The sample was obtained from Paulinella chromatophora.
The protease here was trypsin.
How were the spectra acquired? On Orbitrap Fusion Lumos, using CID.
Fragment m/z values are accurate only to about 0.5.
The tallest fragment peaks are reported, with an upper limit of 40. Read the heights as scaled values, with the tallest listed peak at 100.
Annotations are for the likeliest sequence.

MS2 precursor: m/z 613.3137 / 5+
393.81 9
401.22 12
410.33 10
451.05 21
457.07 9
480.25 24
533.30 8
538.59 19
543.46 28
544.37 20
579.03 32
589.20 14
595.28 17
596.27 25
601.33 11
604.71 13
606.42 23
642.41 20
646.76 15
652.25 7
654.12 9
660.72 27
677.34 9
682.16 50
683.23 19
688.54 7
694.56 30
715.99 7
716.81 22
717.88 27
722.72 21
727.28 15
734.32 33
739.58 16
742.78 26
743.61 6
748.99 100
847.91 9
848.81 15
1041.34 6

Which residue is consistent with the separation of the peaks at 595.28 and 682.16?
The gap is 86.88, which matches serine (S), residue mass 87.03.

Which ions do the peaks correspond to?
y4 480.25
y5 595.28
y6 682.16
y7++ 410.33
y11+++ 457.07
b3++ 393.81
b6++ 543.46
b7++ 579.03
b8++ 652.25
b9++ 716.81
b11++ 847.91
b14++ 1041.34
b14+++ 694.56
b15+++ 748.99
y6 iso1 683.23

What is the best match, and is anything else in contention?
  [+229.1629]-K[+229.1629]AQLGEAFEFDRETYHSDGTFR (0.99)

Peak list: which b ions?
b3, b6, b7, b8, b9, b11, b14 and b15.

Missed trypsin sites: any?
2, located after K1 and R12.

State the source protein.
Photosystem II CP47 reaction center protein (psbB, B1X541), residues 423 to 444; the same sequence is also encoded elsewhere (other genes: 1).

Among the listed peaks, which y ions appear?
y4, y5, y6, y7 and y11.